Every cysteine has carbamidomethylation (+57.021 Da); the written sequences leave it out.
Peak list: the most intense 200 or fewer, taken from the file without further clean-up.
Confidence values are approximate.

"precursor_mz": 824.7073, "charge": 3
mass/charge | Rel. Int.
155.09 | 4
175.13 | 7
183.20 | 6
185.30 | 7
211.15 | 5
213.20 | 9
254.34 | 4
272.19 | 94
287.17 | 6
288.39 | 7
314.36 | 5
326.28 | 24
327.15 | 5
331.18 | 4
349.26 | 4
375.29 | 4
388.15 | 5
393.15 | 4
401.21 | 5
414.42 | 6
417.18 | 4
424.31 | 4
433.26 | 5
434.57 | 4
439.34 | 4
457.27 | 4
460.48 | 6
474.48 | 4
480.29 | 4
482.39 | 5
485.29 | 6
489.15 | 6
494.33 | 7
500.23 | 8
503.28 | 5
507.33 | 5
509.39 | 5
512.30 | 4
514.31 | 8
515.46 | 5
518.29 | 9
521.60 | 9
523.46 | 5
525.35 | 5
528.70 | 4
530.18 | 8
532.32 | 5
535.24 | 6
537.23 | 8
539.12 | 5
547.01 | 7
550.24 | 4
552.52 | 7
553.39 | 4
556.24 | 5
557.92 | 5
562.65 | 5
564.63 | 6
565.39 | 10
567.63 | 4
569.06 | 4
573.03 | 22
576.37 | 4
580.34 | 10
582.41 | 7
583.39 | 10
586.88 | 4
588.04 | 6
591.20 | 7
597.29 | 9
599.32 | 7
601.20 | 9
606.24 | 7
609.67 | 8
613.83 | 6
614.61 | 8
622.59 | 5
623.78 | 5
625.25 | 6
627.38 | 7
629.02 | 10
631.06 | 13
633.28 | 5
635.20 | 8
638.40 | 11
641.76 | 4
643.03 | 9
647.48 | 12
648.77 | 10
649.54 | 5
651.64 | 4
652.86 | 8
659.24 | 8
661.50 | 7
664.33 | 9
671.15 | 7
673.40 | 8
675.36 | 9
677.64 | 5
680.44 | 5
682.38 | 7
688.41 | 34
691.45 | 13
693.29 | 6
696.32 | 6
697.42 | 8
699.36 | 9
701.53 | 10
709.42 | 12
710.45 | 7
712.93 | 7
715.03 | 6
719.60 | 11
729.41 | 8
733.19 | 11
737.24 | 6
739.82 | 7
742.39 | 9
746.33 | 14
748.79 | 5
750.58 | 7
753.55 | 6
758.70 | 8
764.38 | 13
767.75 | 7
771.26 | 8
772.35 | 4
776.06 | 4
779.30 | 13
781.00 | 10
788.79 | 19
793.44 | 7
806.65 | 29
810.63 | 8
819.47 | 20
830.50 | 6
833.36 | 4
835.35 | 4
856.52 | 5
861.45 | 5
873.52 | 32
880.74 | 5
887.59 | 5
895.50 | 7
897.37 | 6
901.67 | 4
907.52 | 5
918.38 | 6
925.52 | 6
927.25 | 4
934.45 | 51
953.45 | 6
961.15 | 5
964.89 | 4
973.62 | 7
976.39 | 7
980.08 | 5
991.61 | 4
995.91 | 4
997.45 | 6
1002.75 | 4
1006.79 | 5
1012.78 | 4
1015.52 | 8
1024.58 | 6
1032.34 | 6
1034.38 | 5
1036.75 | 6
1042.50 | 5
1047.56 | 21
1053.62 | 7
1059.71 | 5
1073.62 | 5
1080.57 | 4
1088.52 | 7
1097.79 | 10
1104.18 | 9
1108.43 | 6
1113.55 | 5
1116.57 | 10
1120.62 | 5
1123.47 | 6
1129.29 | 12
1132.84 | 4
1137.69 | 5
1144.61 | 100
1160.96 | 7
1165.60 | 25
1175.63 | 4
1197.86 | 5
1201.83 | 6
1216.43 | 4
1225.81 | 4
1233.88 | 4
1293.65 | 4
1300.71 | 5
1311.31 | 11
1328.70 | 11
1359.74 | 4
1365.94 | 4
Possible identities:
1. VITADTYNDDGYPIDMGLMDPR (almost certain)
PTMs: none; Precursor error: +0.6 ppm; Explained intensity: 27%; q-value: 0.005; Order not shown by the fragments: V1-I2, A4-Y7, N8-G11, G17-L18, M19-D20
Explained peaks:
175.13 y(1)
213.20 b(2)
272.19 y(2)
314.36 b(3)
518.29 y(4)
573.03 y(10) 2+
583.39 b(6)-H2O or b(11) 2+
688.41 y(6)
746.33 b(7)-H2O
764.38 b(7)
819.47 y(7)
934.45 y(8)
1047.56 y(9)
1144.61 y(10)
1165.60 b(11)
1328.70 b(12)

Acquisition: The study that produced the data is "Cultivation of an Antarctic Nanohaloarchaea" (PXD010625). Sample details: run type: fraction series; organism: Candidatus Nanohaloarchaeum antarcticus with Halorubrum lacusprofundi (enrichment co-culture); material: cells (whole cell protein extract); extract: SDS-PAGE gel slice, in-gel trypsin digest; fraction: gel slice above 315 kDa. Enzyme used for proteolysis: trypsin. Instrument used: Orbitrap Fusion Lumos. Fragment m/z values are accurate only to about 0.5.